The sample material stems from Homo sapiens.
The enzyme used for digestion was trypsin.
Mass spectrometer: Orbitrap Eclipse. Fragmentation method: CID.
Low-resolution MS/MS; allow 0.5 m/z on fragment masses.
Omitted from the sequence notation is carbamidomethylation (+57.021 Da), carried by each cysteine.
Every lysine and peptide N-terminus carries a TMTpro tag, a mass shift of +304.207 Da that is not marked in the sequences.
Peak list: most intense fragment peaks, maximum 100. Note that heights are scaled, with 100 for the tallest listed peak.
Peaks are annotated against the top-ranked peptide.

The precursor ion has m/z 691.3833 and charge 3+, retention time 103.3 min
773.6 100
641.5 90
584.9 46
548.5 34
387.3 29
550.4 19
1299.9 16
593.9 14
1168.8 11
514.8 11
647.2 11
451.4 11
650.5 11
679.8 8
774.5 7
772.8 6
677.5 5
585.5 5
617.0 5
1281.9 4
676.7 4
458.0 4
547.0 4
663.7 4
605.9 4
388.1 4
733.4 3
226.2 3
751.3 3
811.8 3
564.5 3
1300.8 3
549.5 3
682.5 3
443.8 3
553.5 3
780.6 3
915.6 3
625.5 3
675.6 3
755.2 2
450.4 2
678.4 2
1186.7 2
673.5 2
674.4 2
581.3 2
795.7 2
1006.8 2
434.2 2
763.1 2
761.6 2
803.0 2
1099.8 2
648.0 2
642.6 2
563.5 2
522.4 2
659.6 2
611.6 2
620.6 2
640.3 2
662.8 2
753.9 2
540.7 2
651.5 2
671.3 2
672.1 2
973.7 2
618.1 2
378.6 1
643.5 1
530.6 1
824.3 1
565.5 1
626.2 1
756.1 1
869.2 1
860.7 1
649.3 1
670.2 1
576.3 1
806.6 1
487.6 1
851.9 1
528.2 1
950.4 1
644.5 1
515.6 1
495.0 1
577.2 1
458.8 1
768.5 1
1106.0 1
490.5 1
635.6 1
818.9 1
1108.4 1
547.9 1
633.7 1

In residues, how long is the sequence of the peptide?
13 residues in total.

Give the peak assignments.
451.4 y1 | 548.5 y2 | 676.7 y3 | 773.6 y4 | 387.3 y4++ | 915.6 b5 | 514.8 b6++ | 550.4 b7++ | 1186.7 b8 | 593.9 b8++ | 1299.9 b9 | 650.5 b9++ | 763.1 b11++ | 795.7 y12-H2O++ | 1168.8 b8-H2O | 584.9 b8-H2O++ | 1281.9 b9-H2O | 641.5 b9-H2O++ | 549.5 y2 M+1 | 774.5 y4 M+1 | 1300.8 b9 M+1

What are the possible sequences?
CSSEFLASLPQPK (confidence 0.99)

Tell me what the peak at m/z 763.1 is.
The annotation at m/z 763.1 is b11++, which stands for the first 11 residues (CSSEFLASLPQ), charge 2+.

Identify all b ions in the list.
b5, b6, b7, b8, b9 and b11.

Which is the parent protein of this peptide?
Sedoheptulokinase (SHPK, Q9UHJ6), residues 132 to 144.

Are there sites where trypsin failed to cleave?
It has none.